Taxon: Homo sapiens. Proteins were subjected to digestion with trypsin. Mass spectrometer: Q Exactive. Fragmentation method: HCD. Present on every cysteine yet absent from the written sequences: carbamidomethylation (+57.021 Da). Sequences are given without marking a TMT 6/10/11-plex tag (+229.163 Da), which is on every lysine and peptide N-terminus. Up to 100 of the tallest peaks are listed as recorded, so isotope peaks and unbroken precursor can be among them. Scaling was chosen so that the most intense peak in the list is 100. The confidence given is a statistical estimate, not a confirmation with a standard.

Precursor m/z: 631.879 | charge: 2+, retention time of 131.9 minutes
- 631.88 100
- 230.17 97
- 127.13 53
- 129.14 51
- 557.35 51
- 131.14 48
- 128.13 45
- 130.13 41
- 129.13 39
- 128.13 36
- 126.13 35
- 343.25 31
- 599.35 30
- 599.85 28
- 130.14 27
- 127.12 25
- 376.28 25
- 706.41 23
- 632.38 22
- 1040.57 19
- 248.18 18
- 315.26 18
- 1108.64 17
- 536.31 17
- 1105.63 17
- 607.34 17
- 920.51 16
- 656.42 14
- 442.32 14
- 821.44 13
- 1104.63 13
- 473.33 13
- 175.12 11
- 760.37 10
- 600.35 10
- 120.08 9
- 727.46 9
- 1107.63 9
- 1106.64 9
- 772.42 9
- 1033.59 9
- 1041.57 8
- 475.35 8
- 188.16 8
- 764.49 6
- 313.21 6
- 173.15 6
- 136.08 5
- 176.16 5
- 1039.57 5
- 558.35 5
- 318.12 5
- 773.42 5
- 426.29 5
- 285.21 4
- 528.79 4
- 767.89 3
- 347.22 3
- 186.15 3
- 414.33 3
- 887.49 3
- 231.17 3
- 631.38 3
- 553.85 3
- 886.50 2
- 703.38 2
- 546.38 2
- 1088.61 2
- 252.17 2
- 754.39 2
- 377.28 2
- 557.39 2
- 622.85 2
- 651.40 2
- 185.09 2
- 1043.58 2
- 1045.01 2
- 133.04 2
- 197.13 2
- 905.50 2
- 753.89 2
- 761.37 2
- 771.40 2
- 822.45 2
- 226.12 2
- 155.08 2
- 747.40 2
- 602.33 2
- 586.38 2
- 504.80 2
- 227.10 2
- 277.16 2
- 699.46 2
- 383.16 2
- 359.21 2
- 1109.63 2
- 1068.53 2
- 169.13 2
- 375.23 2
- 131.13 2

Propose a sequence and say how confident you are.
LVDVACK
Probability: 99%

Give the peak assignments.
126.13 = reporter, 127.12 = reporter, 127.13 = reporter, 128.13 = reporter, 128.13 = reporter, 129.13 = reporter, 129.14 = reporter, 130.13 = reporter, 130.14 = reporter, 131.13 = reporter, 131.14 = reporter, 133.04 = C(cam) immonium, 230.17 = tag ion, 231.17 = tag ion isotope, 315.26 = a1, 343.25 = b1, 376.28 = y1, 377.28 = y1 isotope, 414.33 = a2, 442.32 = b2, 536.31 = y2, 557.35 = b3, 558.35 = b3 isotope, 607.34 = y3, 631.88 = p^2, 632.38 = p^2 isotope, 656.42 = b4, 699.46 = a5, 706.41 = y4, 727.46 = b5, 821.44 = y5, 822.45 = y5 isotope, 887.49 = b6, 920.51 = y6

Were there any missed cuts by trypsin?
No.

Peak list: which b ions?
b1, b2, b3, b4, b5 and b6.

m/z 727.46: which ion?
Ion: b5. m/z: 727.46. Corresponds to the first 5 residues (LVDVA), charge 1+.